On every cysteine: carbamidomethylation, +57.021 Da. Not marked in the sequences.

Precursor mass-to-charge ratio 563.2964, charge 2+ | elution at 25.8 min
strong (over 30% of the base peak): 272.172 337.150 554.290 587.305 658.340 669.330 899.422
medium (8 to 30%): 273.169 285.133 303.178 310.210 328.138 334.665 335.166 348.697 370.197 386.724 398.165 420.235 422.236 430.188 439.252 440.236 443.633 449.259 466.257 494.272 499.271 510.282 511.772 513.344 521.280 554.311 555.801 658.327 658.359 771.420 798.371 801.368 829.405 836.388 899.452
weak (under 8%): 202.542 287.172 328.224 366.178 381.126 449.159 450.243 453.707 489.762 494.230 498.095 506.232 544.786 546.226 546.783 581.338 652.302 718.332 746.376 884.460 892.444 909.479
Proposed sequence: ILTEPNADPR (prob. 0.99)
Modified residues: none | Elemental formula: C48H80N14O17 | Explained intensity: 40% | Bonds covered: 5 of 9 | Peptide ends: one end was not made by the enzyme | Order taken from the database: N6-D8, P9-R10
Interpreted peaks: y6 at 669.330, y8 at 899.422, y2 at 272.172, precursor-H2O^2 at 554.290, internal PNAD at 398.165, y7 at 798.371, y6^2 at 335.166, b4-H2O at 439.252, b3-H2O at 310.210, b5 at 554.311, b3 at 328.224, y6-NH3 at 652.302

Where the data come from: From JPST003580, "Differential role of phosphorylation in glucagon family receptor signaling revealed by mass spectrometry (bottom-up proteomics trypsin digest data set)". The specimen is from Homo sapiens. Conditions of this sample: strain: FreeStyle 293-F; material: cells; treatment: vehicle (DMSO); time: 10 min. Enzymatic digestion was performed using trypsin.